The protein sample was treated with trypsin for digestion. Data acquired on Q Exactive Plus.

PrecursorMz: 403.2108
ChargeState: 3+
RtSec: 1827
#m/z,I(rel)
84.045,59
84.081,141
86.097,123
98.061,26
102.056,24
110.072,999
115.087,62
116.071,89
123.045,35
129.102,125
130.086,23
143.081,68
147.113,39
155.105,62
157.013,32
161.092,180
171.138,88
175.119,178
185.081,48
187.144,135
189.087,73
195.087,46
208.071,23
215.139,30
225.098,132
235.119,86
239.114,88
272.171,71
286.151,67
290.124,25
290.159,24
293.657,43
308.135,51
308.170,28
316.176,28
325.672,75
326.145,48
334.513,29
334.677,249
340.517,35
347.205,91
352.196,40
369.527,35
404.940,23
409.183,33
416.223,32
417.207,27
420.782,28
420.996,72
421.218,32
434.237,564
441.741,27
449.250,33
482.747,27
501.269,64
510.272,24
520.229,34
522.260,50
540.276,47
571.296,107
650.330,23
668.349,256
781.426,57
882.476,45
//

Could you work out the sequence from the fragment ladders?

The precursor, m/z 403.2108 with charge state 3+, has neutral mass 1206.611 Da.

y ions in order from the C-terminus, measured from water plus a proton (19.018):
y1 175.119: +156.101 = R
y3 347.205: +172.086 = possibly A + T
y4 434.237: +87.032 = S
y5 571.296: +137.059 = H
y6 668.349: +97.053 = P
y7 781.426: +113.077 = L/I
y8 882.476: +101.050 = T
Whole peptide (MH+) minus the last y ion: 325.14 = a gap (residues unknown)

b series from the N-terminal end, starting value H+ (1.007):
b2 189.087: +188.080 = possibly G + M, or S + T
b3 326.145: +137.058 = H
b5 540.276: +214.131 = possibly L/I + T

Together the steps give [gap 188.080]HTLPHS[gap 172.086]R, with each open stretch written as its mass. L is written for L/I.

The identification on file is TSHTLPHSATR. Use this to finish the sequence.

188.080: TS, 188.080 by calculation
172.086: AT, 172.085 by calculation
Total: 1206.611 Da calculated, 1206.611 Da from the precursor.

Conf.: very high
Assignments:
imm. L/I	86.097
imm. H	110.072
a2	161.092
y1	175.119
int. TL-CO	187.144
b2	189.087
int. TL	215.139
int. SH	225.098
int. PH	235.119
int. HT	239.114
y5++	286.151
b3-H2O	308.135
y6-H2O++	325.672
b3	326.145
y6++	334.677
y9+++	340.517
y3	347.205
int. HTL	352.196
y10+++	369.527
b4-H2O	409.183
y4-H2O	416.223
y4-NH3	417.207
y4	434.237
y8++	441.741
int. HTLP	449.250
y9-H2O++	501.269
y9++	510.272
b5-H2O	522.260
b5	540.276
y5	571.296
y6-H2O	650.330
y6	668.349
y7	781.426
y8	882.476